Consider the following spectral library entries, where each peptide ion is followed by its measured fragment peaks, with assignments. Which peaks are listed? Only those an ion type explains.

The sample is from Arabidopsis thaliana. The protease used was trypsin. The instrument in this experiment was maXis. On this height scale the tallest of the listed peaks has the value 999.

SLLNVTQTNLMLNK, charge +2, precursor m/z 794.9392
(261.156,93) y2
(314.203,70) b3
(327.201,74) int. LNV
(374.241,91) y3
(411.221,135) b4-NH3
(428.247,219) b4
(505.277,148) y4
(510.292,117) b5-NH3
(527.318,238) b5
(732.410,120) y6
(833.452,350) y7
(961.511,268) y8
(1062.559,999) y9
(1161.625,123) y10
(1162.631,150) y10 iso1
(1275.667,322) y11
Confidence: 0.99

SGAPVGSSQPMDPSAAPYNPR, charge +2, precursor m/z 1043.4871
(412.219,56) b5
(469.245,74) b6
(538.262,39) b7-H2O
(556.276,146) b7
(599.253,40) int. PMDPSA
(625.291,41) b8-H2O
(643.310,75) b8
(646.328,999) y5
(649.295,46) y12-H2O^2+
(717.366,428) y6
(753.349,251) b9-H2O
(771.360,739) b9
(788.401,65) y7
(837.881,84) y16^2+
(868.414,72) b10
(935.937,701) y18^2+
(972.491,871) y9
(982.429,35) b11-NH3
(999.467,45) b11
(1087.520,43) y10
(1096.469,48) b12-H2O
(1114.480,426) b12
(1315.608,723) y12
(1369.585,92) b15
(1423.619,53) b16-NH3
(1440.640,493) b16
(1530.681,58) y14
(1617.738,75) y15
(1674.749,136) y16
(1814.801,78) b19
Confidence: 0.99

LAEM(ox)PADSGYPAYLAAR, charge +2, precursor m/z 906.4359
(277.085,128) int. EM(ox)
(314.171,142) b3
(317.192,147) y3
(348.122,51) int. AEM(ox)
(430.276,135) y4
(461.206,960) b4
(558.262,58) b5
(565.299,40) b6-CH4SO
(593.339,65) y5
(629.294,183) b6
(676.336,316) y13^2+
(726.312,42) b7-H2O
(744.321,252) b7
(749.853,320) y14^2+
(761.430,830) y7
(782.377,43) y15-CH4SO^2+
(814.372,251) y15^2+
(831.356,151) b8
(874.437,371) parent-CH4SO^2+
(888.378,65) b9
(897.429,238) parent-H2O^2+
(924.495,50) y8
(981.516,273) y9
(1033.427,54) b10-H2O
(1051.440,314) b10
(1068.546,186) y10
(1183.577,167) y11
(1254.617,62) y12
(1351.665,999) y13
(1382.596,48) b13
Confidence: 0.99

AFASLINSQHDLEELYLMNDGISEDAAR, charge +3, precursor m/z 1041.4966
(317.192,65) y3
(432.219,251) y4
(474.202,37) int. LMND
(490.267,41) b5
(561.261,192) y5
(589.759,61) y11^2+
(603.353,61) b6
(630.286,54) y6-H2O
(648.295,999) y6
(713.853,98) b13^2+
(719.322,36) y13-NH3^2+
(727.833,95) y13^2+
(761.379,126) y7
(778.372,732) b14^2+
(784.377,49) y14^2+
(818.401,434) y8
(825.906,58) b15-H2O^2+
(834.914,778) b15^2+
(907.436,85) b16-H2O^2+
(916.446,940) b16^2+
(933.426,357) y9
(972.988,675) b17^2+
(1030.447,102) y10-NH3
(1035.826,211) parent-NH3^3+
(1038.507,317) b18^2+
(1047.469,759) y10
(1095.531,72) b19^2+
(1153.042,143) b20^2+
(1161.485,139) y11-NH3
(1178.510,674) y11
(1181.555,148) b21^2+
(1229.582,61) b22-NH3^2+
(1238.097,269) b22^2+
(1272.601,45) b23-H2O^2+
(1274.567,41) y12-NH3
(1291.595,349) y12
(1337.119,50) b24-H2O^2+
(1426.699,50) b13
(1454.659,185) y13
(1474.690,51) b27^2+
(1555.734,48) b14
(1668.821,146) b15
(1831.885,97) b16
(1944.970,55) b17
Confidence: 0.99

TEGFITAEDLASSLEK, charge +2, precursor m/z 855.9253
(203.102,37) a2
(231.098,84) b2
(276.157,25) y2
(288.118,161) b3
(318.182,34) int. GFI
(334.138,43) int. EGF
(407.191,360) a4
(417.177,67) b4-H2O
(419.228,61) int. GFIT
(435.187,392) b4
(447.221,40) int. EGFI
(476.271,62) y4
(520.276,162) a5
(530.260,133) b5-H2O
(548.270,202) b5
(563.302,158) y5
(621.325,31) a6
(631.307,72) b6-H2O
(634.341,117) y6
(638.834,22) y12^2+
(649.321,79) b6
(702.345,65) b7-H2O
(720.357,57) b7
(747.425,82) y7
(846.918,104) parent-H2O^2+
(849.401,23) b8
(862.451,150) y8
(964.426,30) b9
(991.493,287) y9
(1062.529,433) y10
(1145.571,39) y11-H2O
(1163.577,999) y11
(1276.661,434) y12
(1423.735,42) y13
(1480.752,189) y14
Confidence: 0.99